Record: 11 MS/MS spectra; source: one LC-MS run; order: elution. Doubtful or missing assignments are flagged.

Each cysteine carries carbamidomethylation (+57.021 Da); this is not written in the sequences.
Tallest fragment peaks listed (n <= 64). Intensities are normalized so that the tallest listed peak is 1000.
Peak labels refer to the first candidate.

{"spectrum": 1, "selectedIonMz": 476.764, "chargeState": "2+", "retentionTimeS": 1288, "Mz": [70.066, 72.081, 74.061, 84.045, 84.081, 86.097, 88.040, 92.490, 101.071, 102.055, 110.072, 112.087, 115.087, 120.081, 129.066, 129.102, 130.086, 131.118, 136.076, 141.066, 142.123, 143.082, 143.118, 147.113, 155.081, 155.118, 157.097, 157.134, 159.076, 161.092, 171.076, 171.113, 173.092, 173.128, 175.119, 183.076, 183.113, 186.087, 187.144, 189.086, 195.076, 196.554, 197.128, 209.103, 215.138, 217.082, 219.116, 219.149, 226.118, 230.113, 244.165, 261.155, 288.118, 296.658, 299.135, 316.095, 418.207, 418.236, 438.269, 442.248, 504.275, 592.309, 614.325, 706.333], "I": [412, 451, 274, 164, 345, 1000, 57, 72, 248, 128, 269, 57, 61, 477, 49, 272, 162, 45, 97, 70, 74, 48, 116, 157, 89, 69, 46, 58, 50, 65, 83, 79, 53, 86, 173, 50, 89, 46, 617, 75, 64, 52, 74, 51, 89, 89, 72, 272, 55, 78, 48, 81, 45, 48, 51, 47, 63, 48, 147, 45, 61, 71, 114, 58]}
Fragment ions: no ion series assigned
Candidate: not identified

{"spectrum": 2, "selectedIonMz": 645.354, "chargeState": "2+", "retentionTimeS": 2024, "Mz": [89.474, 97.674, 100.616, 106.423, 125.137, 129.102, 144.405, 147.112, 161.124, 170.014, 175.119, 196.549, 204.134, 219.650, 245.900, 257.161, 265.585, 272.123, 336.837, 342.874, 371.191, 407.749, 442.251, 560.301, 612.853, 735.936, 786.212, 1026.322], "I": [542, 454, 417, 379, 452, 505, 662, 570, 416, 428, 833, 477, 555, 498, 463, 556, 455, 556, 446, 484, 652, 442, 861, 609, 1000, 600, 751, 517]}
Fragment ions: no ion series assigned
Candidate: no peptide assigned

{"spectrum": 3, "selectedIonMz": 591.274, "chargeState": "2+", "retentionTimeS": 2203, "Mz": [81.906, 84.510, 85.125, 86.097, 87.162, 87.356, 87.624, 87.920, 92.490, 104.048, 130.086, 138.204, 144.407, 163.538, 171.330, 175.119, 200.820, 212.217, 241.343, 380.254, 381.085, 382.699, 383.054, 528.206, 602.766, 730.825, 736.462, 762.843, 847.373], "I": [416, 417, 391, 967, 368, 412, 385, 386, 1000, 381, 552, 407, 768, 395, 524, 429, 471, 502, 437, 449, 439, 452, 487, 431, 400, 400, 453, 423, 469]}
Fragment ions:
y1+ +R 175.119
b4+ 528.206
Candidate: HMQMHRGER, probability 0.55; or other, probability 0.45

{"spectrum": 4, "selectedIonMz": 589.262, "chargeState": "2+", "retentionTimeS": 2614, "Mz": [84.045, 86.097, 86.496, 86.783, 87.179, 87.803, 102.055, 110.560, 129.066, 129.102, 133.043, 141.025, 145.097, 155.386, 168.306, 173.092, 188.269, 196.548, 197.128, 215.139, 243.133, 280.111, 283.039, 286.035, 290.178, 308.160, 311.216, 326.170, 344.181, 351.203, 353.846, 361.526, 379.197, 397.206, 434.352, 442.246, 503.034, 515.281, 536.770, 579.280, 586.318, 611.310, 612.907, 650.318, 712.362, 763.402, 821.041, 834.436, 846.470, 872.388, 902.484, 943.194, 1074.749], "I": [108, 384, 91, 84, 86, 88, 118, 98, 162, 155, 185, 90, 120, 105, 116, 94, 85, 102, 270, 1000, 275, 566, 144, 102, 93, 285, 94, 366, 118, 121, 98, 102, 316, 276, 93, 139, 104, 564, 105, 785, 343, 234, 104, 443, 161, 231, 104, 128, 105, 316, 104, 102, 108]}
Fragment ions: no ion series assigned
Candidate: unknown
Seems to contain ions of: EITALAPSTM(+15.99)K/2 at m/z 589.31, with b2+ 243.133, b3+ 344.181, y5+ 579.280, y6+ 650.318, y7+ 763.402, y8+ 834.436

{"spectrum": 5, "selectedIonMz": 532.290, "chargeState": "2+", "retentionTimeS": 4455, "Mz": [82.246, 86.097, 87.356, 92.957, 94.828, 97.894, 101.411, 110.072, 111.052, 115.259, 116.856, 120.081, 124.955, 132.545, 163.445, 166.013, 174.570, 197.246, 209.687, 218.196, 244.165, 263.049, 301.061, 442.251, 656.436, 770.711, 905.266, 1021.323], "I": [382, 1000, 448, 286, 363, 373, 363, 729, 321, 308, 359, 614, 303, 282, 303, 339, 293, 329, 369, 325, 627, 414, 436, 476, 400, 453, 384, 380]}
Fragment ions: no ion series assigned
Candidate: none found

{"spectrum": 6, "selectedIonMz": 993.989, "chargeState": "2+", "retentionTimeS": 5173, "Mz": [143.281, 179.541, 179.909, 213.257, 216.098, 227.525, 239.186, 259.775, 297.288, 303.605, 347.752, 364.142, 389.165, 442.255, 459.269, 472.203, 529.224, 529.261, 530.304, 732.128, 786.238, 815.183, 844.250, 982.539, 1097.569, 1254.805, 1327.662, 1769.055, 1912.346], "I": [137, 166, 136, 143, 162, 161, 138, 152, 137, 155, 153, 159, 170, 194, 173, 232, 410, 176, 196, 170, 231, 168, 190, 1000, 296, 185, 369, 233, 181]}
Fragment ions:
y4+ 530.304
b4+ 472.203
b5+ +G 529.224
Candidate: LQDDGKDLQQCRVQQR, probability 0.60; or other, probability 0.40

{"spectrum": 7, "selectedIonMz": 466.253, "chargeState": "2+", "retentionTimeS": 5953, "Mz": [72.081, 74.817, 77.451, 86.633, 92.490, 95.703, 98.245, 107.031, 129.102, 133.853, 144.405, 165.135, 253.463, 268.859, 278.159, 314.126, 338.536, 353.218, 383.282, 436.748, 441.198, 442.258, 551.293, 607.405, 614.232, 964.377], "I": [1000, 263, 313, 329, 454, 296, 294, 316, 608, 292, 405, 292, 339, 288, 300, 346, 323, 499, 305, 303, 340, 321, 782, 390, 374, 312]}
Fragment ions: no ion series assigned
Candidate: unknown

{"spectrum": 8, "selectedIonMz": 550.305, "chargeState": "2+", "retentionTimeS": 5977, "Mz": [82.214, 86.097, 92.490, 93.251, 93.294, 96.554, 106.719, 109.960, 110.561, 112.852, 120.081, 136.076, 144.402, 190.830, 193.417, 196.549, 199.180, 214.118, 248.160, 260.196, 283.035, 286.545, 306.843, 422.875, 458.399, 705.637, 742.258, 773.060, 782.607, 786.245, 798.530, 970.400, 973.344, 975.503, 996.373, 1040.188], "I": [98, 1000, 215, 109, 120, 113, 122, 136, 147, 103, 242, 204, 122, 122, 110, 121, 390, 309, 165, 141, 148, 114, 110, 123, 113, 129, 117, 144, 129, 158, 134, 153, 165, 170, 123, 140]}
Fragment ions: no ion series assigned
Candidate: unassigned

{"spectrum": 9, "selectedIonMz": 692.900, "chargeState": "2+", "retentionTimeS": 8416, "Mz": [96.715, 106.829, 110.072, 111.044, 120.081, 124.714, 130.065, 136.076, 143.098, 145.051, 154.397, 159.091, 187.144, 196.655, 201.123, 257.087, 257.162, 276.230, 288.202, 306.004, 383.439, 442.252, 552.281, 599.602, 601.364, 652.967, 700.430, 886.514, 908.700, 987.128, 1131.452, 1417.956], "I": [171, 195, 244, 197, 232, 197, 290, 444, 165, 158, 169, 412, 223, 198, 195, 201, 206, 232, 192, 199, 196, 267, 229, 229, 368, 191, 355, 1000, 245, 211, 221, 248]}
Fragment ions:
y2+ +LR 288.202
y5+ +LAE 601.364
y6+ +V 700.430
y7+ +W 886.514
a2+ 187.144
immonium W 159.091
Candidate: LTNGIWVLAELR, probability 0.80; or other, probability 0.20

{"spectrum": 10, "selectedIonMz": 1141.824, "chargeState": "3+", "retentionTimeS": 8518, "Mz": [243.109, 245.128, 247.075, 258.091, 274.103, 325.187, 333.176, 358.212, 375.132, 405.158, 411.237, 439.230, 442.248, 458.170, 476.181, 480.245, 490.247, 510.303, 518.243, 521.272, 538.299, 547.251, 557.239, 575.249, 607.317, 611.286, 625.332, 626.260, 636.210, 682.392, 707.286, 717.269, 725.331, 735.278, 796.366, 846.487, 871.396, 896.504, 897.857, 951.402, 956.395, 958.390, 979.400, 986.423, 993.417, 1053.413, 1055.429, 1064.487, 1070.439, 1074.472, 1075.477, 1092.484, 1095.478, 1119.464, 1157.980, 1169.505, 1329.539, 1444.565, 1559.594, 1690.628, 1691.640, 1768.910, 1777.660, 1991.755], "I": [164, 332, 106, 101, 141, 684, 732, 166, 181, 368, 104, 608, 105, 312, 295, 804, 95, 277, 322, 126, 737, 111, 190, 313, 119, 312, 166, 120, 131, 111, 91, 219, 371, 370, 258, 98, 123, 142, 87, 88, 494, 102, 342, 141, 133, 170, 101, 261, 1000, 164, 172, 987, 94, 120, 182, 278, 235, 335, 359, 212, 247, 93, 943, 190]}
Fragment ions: no ion series assigned
Candidate: no peptide assigned

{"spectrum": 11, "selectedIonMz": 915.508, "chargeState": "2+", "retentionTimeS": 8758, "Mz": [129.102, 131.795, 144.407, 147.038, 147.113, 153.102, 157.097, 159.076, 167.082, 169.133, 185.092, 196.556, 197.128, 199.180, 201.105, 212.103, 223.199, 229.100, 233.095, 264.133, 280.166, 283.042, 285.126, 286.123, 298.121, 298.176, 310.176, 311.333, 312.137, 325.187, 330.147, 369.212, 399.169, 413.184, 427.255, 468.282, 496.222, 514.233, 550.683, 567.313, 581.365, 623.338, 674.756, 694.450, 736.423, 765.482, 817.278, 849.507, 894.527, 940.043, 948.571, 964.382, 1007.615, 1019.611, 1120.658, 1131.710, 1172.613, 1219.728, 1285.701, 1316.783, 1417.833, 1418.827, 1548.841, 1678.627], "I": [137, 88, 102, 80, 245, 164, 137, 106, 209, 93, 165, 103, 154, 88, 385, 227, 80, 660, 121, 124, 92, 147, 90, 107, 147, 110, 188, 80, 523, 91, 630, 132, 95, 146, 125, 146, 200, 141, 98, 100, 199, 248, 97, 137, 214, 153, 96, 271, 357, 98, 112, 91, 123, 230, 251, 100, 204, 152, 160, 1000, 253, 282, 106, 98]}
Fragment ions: no ion series assigned
Candidate: no confident match

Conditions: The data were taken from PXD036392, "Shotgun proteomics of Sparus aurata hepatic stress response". The biological material was derived from Sparus aurata. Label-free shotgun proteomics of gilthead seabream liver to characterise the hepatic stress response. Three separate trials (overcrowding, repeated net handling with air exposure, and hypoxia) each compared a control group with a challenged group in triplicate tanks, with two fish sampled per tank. The sample was digested using trypsin. Source instrument: Q Exactive.